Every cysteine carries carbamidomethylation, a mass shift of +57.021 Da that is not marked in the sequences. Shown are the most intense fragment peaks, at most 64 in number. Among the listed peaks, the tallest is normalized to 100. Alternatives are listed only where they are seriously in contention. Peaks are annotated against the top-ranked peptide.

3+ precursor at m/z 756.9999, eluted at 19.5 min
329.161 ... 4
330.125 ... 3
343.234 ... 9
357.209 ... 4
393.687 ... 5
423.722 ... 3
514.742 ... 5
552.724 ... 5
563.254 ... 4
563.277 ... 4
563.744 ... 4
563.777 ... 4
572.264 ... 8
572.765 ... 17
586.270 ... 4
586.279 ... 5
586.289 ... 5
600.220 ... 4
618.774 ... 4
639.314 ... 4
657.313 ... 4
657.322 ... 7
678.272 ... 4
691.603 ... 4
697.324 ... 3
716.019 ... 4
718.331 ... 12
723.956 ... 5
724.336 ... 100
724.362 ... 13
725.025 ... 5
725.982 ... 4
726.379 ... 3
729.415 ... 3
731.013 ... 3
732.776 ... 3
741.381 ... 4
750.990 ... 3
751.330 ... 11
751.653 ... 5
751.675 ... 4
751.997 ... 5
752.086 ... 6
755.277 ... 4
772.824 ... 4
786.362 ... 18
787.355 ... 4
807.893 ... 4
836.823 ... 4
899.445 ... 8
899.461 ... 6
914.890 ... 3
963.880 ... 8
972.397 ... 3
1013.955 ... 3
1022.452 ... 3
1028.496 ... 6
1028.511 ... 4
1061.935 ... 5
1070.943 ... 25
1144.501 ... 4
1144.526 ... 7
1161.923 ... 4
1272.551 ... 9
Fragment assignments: 343.23 y3 +PVK, 729.42 y6 +EEK, 563.74 y9(2+) +S[Phospho]DD, 1070.94 y19(2+), 586.28 b6, 657.32 b7 +A, 329.16 b7(2+), 786.36 b8 +E, 393.69 b8(2+), 899.45 b9 +L, 1028.50 b10 +E, 514.74 b10(2+), 572.26 b11(2+) +D, 963.88 b17(2+), 1061.94 b19(2+) +PV, 1272.55 y11-98, 639.31 b7-18, 563.25 b11-18(2+), 914.89 b17-98(2+), 724.34 parent-98(3+), 750.99 parent-18(3+), 751.33 parent-17(3+)
Best candidate: KGAAEEAELEDS[Phospho]DDEEKPVK 0.99
PTMs: phosphorylation on S12
Molecular formula: C90H146N23O43P
Calculated mass: 2267.9682 Da
Precursor mass error: +4.2 ppm
Protein: Tuftelin-interacting protein 11 (TFIP11, Q9UBB9)
Location: 87-106
Species: Homo sapiens

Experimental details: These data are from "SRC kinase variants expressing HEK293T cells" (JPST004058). Species: Homo sapiens. Recorded for this sample: strain: HEK293T; material: cell lysate; extract: TiO2 phosphopeptide enrichment; genotype: GFP only (control). For digestion, trypsin was used.